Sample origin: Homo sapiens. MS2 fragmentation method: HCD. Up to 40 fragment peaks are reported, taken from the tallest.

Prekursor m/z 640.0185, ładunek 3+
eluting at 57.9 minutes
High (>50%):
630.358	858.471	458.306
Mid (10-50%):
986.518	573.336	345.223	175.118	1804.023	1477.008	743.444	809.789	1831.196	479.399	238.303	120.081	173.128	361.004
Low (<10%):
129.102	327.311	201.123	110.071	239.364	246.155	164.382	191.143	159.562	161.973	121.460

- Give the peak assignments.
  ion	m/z
y1+	175.118
y2+	246.155
y3+	345.223
y4+	458.306
y5+	573.336
y6+	630.358
y7+	743.444
y8+	858.471
y9+	986.518
immonium H	110.071

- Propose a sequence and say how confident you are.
  HKPDVELLQDLGDIVAR, 98%

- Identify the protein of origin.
  Tripartite motif-containing protein 43 (TRIM43, Q96BQ3), residues 238 to 254.

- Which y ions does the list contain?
  y1, y2, y3, y4, y5, y6, y7, y8 and y9.

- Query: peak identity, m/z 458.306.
  m/z 458.306 corresponds to y4+, i.e. the last 4 residues (IVAR), charge 1+.